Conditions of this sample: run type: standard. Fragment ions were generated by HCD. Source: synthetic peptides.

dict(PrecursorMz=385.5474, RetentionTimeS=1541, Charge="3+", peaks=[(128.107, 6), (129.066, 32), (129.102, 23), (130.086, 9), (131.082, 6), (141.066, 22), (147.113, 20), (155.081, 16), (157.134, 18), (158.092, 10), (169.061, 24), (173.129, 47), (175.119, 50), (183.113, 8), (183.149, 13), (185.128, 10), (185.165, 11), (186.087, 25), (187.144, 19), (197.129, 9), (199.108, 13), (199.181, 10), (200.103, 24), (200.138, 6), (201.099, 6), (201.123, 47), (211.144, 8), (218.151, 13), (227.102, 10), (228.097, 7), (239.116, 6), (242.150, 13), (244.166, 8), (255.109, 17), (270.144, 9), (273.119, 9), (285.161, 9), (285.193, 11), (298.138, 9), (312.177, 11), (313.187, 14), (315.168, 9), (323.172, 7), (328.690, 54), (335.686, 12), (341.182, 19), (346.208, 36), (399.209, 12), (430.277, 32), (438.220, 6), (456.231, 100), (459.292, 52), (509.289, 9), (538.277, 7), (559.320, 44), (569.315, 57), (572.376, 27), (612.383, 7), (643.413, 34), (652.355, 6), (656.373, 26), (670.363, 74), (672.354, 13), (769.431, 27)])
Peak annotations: 456.23 = y4 | 670.36 = y6 | 569.32 = y5 | 175.12 = y1 | 769.43 = y7 | 186.09 = b2 | 169.06 = b2-NH3 | 255.11 = b3-H2O | 335.69 = y6 2+ | 399.21 = y3 | 312.18 = y2 | 158.09 = a2 | 285.16 = y5 2+ | 273.12 = b3 | 315.17 = int NSL | 438.22 = y4-H2O | 652.36 = y6-H2O
Assignment: ANSLVTLGSHR
Estimated confidence: 99%
PTMs: none; Formula: C48H83N17O16; Calculated mass: 1153.6204 Da; Precursor mass error: +0.0 ppm; Explained intensity: 35%; Precursor neutral mass: 1153.620 Da; Order not fixed by the main ion series: A1-N2